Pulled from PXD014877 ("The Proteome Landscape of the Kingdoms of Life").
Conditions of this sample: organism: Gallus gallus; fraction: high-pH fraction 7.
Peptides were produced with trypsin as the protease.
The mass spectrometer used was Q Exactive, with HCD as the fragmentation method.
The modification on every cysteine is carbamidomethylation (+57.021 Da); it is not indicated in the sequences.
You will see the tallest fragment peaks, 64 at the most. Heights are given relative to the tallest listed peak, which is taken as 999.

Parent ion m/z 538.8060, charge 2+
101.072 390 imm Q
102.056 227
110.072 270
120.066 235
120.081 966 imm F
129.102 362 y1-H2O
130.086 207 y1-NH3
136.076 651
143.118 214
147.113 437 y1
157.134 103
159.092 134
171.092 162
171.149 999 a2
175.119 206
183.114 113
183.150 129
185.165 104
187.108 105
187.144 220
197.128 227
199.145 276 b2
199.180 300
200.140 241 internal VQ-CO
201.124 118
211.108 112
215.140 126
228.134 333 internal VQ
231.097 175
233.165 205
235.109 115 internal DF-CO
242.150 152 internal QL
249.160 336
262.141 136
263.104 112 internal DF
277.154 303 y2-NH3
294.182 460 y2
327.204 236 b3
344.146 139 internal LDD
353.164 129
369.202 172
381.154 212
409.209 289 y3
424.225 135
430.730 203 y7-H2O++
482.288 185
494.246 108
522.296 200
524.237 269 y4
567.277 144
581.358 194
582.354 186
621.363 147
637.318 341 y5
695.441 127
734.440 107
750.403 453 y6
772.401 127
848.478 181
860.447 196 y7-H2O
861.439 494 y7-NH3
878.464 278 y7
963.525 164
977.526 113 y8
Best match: VVQLLDDFK
Confidence: 0.45
Other possibilities: VVQLIDDFK, 0.45
Leucine and isoleucine cannot be told apart here.
Neutral mass: 1075.597 Da